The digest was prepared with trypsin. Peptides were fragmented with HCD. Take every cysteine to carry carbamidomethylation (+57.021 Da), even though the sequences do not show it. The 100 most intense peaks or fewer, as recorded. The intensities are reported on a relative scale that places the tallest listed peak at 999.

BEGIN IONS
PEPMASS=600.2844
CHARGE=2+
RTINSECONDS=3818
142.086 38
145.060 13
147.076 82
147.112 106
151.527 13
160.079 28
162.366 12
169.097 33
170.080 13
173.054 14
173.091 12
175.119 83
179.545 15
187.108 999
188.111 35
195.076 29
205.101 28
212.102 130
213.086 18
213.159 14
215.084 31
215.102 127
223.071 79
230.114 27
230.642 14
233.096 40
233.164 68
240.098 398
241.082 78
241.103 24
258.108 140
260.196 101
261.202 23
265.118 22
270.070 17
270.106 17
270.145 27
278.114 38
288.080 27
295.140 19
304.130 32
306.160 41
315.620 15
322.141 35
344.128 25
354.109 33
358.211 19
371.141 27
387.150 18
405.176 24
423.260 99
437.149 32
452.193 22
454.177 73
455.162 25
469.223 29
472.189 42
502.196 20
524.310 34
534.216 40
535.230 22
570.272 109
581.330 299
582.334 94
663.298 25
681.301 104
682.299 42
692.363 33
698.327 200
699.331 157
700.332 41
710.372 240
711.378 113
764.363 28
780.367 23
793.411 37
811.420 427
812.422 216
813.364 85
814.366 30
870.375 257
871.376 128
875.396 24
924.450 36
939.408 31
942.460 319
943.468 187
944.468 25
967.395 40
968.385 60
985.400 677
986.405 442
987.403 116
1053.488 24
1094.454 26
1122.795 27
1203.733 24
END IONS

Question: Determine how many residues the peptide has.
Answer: The peptide has 10 residues.

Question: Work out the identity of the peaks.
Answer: 811.420 = y7+; 240.098 = b2-H2O+; 942.460 = y8+; 581.330 = y5+; 710.372 = y6+; 812.422 = y7+ M+1; 943.468 = y8+ M+1; 258.108 = b2+; 711.378 = y6+ M+1; 147.112 = y1+; 260.196 = y2+; 423.260 = y3+; 582.334 = y5+ M+1; 241.082 = b2-NH3+; 472.189 = b4-H2O+; 793.411 = y7-H2O+; 924.450 = y8-H2O+; 322.141 = internal GTY; 524.310 = y4+; 692.363 = y6-H2O+; 304.130 = internal GTY-H2O; 230.114 = a2+; 371.141 = b3-H2O+; 944.468 = y8+ M+2; 1053.488 = y9-NH3+; 241.103 = b2-H2O+ M+1; 261.202 = y2+ M+1

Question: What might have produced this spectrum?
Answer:
- EQMTEGTYLK - 0.99
Probable second peptide in the scan: DVDGDQTYMR, 2+, precursor 600.25. Ions: 175.119 = y1+; 215.102 = b2+; 306.160 = y2+; 387.150 = b4+; 469.223 = y3+; 570.272 = y4+; 698.327 = y5+; 870.375 = y7+; 985.400 = y8+